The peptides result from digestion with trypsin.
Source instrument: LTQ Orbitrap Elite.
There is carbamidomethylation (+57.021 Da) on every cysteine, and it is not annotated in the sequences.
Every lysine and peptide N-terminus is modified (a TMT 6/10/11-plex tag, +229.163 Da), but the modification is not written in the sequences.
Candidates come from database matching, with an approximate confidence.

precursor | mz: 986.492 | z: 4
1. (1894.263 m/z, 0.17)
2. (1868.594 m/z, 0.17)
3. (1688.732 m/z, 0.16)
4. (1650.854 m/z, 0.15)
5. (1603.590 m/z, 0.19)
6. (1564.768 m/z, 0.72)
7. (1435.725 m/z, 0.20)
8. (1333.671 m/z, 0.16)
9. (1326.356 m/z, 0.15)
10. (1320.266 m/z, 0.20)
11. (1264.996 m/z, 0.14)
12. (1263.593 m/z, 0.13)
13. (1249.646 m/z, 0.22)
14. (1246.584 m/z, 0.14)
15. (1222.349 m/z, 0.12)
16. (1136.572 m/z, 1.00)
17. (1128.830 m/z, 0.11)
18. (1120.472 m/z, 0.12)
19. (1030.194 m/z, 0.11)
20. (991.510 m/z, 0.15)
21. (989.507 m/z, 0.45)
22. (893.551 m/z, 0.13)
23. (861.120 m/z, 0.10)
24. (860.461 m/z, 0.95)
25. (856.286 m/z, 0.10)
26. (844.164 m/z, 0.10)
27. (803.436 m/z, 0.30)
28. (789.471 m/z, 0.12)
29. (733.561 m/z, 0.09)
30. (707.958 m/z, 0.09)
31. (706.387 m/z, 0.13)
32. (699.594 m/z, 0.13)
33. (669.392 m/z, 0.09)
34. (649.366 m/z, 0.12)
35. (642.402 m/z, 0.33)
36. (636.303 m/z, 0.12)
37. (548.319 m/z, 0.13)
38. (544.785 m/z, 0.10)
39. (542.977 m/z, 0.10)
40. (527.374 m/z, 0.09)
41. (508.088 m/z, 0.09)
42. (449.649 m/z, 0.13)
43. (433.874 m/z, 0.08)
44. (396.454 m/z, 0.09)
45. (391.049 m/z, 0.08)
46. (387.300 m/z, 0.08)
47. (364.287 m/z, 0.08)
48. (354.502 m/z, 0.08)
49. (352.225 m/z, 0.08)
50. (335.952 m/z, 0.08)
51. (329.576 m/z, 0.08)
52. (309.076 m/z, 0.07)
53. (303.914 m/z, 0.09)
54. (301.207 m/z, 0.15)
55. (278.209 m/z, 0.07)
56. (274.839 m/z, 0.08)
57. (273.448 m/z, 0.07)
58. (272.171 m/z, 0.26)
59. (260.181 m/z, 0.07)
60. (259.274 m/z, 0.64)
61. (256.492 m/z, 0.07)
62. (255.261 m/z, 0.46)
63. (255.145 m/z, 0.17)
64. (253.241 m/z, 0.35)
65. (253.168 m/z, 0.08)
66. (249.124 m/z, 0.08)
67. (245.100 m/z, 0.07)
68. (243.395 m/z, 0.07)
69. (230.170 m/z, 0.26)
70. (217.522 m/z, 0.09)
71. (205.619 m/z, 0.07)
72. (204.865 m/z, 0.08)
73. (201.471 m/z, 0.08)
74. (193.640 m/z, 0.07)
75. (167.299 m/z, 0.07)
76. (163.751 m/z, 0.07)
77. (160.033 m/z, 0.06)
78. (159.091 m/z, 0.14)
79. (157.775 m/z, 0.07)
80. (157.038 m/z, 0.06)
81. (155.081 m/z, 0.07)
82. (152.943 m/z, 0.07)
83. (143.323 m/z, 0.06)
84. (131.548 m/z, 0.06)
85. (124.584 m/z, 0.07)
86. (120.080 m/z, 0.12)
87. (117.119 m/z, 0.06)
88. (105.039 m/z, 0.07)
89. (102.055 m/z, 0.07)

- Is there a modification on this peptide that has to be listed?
  Nope.

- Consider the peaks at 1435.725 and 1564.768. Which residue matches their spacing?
  The residue matching the gap of 129.043 is glutamate (E), residue mass 129.043.

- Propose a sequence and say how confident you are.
  AILDFEDDDEEKRTAGDEWLFEGPGTYIPR
Certainty: very high, 99%

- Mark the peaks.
  272.171: y2 +PR | 548.319: y4 +YI | 649.366: y5 +T | 706.387: y6 +G | 803.436: y7 +P | 860.461: y8 +G | 989.507: y9 +E | 1136.572: y10 +F | 1249.646: y11 +L | 1435.725: y12 +W | 1564.768: y13 +E | 301.207: b1 +A | 527.374: b3 +IL | 642.402: b4 +D | 789.471: b5 +F | 1263.593: b9 | 255.145: y2-NH3 | 155.081: GP internal | 102.055: E immonium | 120.080: F immonium | 159.091: W immonium | 230.170: intact tag

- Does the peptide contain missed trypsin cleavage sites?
  2, located after K12 and R13.

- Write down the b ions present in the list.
  b1, b3, b4, b5 and b9.

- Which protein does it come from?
  Major vault protein (MGAL_10B032723, A0A8B6C603), residues 177 to 206; number of other genes with the same peptide: 2.

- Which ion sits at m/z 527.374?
  The ion b3 accounts for m/z 527.374: the first 3 residues (AIL), charge 1+.